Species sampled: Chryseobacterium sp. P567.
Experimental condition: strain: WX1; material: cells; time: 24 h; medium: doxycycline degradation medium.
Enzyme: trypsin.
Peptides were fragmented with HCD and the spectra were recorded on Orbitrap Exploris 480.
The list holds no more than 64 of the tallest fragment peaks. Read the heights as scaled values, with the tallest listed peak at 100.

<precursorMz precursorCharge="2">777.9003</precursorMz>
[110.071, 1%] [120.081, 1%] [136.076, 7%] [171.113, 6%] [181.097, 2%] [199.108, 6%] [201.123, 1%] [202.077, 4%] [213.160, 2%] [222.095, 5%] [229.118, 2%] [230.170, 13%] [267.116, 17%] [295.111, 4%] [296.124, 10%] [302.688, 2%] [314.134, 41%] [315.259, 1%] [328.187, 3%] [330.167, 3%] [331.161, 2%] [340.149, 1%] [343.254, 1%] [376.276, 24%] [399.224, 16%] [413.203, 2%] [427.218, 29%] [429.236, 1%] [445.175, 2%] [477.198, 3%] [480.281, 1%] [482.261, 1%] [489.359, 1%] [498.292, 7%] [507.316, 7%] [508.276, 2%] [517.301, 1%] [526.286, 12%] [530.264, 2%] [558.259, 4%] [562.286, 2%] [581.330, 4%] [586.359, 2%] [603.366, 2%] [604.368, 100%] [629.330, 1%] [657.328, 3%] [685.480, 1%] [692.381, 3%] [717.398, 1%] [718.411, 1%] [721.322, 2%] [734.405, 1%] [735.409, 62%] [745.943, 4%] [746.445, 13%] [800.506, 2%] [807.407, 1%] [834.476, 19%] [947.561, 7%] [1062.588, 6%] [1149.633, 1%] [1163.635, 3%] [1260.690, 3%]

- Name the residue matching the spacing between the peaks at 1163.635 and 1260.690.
  The residue matching the gap of 97.055 is proline (P), residue mass 97.053.

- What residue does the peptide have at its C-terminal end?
  K = lysine.

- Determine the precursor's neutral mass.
  1553.786 Da, where the mass equals 2 times (m/z − 1.00728).

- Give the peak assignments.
  - y1 +K(tmt), 376.276
- y2 +M, 507.316
- y3 +P, 604.368
- y4 +M, 735.409
- y5 +V, 834.476
- y6 +L, 947.561
- y7 +D, 1062.588
- y8 +T, 1163.635
- y9 +P, 1260.690
- b2 +MY, 295.111
- b6, 721.322
- y3-H2O, 586.359
- y4-H2O, 717.398
- a2, 267.116
- internal PT-CO, 171.113
- internal PT-H2O, 181.097
- internal PT, 199.108
- internal DL-CO, 201.123
- internal LV, 213.160
- internal DL, 229.118
- internal PTD-H2O, 296.124
- internal PTD, 314.134
- internal DLV, 328.187
- internal TDL, 330.167
- internal PTDL, 427.218
- internal TDLV, 429.236
- internal YPTD, 477.198
- internal PTDLV, 526.286
- internal PTDLVM, 657.328
- imm(Y), 136.076
- cleaved tag, 230.170

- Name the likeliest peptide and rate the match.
  MYPTDLVMPMK(tmt)
Match confidence: 0.99